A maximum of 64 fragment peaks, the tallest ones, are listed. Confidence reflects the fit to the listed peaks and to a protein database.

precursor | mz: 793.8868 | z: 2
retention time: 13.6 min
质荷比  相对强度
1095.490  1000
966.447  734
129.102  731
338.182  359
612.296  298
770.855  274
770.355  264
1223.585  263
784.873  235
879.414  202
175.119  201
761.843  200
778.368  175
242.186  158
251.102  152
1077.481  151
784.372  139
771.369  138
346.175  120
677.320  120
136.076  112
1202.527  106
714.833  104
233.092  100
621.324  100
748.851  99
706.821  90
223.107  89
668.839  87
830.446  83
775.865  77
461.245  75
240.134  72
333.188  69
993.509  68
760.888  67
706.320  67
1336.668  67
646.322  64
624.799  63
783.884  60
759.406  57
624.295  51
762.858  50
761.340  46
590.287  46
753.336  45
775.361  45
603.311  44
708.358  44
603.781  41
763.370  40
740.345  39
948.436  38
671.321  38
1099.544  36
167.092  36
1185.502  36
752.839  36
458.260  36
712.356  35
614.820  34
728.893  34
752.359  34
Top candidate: YSLKESTTSEQSAR (confident, 99%)
Theoretical neutral mass: 1585.7584 Da | Error: +0.4 ppm | Matched intensity: 56% | Bond coverage: 12 of 13 | From protein: ATP synthase F(1) complex subunit gamma, mitochondrial (ATP5F1C, P36542) | Position in protein: 240-253 | Organism: Homo sapiens
Annotated peaks: 136.076 is immonium Y; 175.119 is y1; 223.107 is a2; 233.092 is b2-H2O; 242.186 is int LK; 251.102 is b2; 333.188 is y3; 346.175 is b3-H2O; 458.260 is int SLKE; 461.245 is y4; 590.287 is y5; 603.311 is b5-H2O; 603.781 is y11-NH3^2+; 612.296 is y11^2+; 621.324 is b5; 668.839 is y12^2+; 677.320 is y6; 708.358 is b6; 712.356 is y13^2+; 761.340 is y7-NH3; 778.368 is y7; 784.873 is precursor-H2O^2+; 879.414 is y8; 948.436 is y9-H2O; 966.447 is y9; 1077.481 is y10-H2O; 1095.490 is y10; 1223.585 is y11; 1336.668 is y12

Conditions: Origin (species): Homo sapiens. The sample: clinical group: histologically normal; time: adult; material: natural killer cells; extract: basic reversed-phase peptide fractionation; method: basic reversed-phase fractionation, LTQ Orbitrap Elite; fraction: 16. Spectra were acquired by HCD fragmentation.